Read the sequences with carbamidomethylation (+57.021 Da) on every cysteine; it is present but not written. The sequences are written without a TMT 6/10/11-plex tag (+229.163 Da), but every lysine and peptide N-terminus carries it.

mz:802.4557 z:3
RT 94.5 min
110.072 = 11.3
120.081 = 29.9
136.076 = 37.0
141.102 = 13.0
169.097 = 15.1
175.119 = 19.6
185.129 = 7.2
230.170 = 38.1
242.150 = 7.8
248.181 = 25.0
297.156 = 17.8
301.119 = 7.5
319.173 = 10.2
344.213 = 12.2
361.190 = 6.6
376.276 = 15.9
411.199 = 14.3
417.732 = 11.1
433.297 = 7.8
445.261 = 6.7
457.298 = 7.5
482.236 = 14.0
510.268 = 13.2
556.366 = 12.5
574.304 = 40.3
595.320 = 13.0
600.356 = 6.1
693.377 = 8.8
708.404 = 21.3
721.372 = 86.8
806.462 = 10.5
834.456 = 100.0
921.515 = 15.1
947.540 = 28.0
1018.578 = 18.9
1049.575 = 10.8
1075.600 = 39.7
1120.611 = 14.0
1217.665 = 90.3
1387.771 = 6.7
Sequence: NTEFLLAGLPAQNVLLYGSR 99%
Formula: C107[13C]4H178N27[15N]O31; Precursor mass error: +5.6 ppm; Explained intensity: 87%; Bond coverage: 17 of 19; Order not fixed by the main ion series: N13-V14, G18-S19
Fragment annotation:
ion	m/z
immonium F	120.081
immonium Y	136.076
int(PA-CO)	141.102
int(PA)	169.097
y1	175.119
int(LA)	185.129
whole tag	230.170
int(LAG)	242.150
int(PAQ)	297.156
y3	319.173
b1	344.213
int(PAQN)	411.199
b2	445.261
y4	482.236
int(PAQNV)	510.268
b3	574.304
y5	595.320
a4	693.377
y6	708.404
b4	721.372
a5	806.462
b5	834.456
y8	921.515
b6	947.540
b7	1018.578
y9	1049.575
b8	1075.600
y10	1120.611
y11	1217.665
y13	1387.771

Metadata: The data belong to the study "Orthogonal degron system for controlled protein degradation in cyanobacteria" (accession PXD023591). The sample originates from Synechococcus elongatus PCC 7942 = FACHB-805. The sample: strain: PCC 7942; method: TMT labelling, nanoLC-MS/MS Q Exactive HF-X, HCD DDA; mixed conditions: uninduced, 2 h induced, 4 h induced degron system (3 replicates each). The protein sample was treated with trypsin for digestion.